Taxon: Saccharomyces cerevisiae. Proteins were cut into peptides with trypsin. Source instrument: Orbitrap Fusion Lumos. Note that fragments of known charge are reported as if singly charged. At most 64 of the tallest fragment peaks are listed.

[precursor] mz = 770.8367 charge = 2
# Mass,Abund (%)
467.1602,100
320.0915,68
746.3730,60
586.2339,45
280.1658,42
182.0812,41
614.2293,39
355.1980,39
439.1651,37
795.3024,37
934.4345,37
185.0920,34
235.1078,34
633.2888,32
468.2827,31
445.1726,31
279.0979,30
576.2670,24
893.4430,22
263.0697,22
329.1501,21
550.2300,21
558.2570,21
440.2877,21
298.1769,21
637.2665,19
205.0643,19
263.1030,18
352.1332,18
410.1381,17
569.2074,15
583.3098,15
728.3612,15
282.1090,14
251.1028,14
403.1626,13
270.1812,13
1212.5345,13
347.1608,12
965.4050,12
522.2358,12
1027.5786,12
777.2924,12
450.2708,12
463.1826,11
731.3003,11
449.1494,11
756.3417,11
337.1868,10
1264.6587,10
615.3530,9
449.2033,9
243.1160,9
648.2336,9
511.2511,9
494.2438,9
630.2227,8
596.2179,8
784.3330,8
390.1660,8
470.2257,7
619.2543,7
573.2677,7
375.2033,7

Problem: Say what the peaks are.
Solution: 182.0812 [y1] | 329.1501 [y2] | 648.2336 [y5] | 795.3024 [y6] | 965.4050 [y8] | 279.0979 [b2] | 463.1826 [b4] | 576.2670 [b5] | 633.2888 [b6] | 746.3730 [b7] | 893.4430 [b8] | 1212.5345 [b11] | 630.2227 [y5-H2O] | 731.3003 [y6-CH4SO] | 777.2924 [y6-H2O] | 445.1726 [b4-H2O] | 558.2570 [b5-H2O] | 728.3612 [b7-H2O] | 251.1028 [a2] | 280.1658 [internal-PSI-H2O] | 298.1769 [internal-PSI] | 320.0915 [internal-GM[Oxidation]D] | 352.1332 [internal-FGM[Oxidation]] | 355.1980 [internal-PSIG] | 375.2033 [internal-GIFG] | 410.1381 [internal-M[Oxidation]DF] | 467.1602 [internal-FGM[Oxidation]D] | 468.2827 [internal-PSIGI] | 615.3530 [internal-PSIGIF]

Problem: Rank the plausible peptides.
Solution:
* YDPSIGIFGM[Oxidation]DFY | 0.99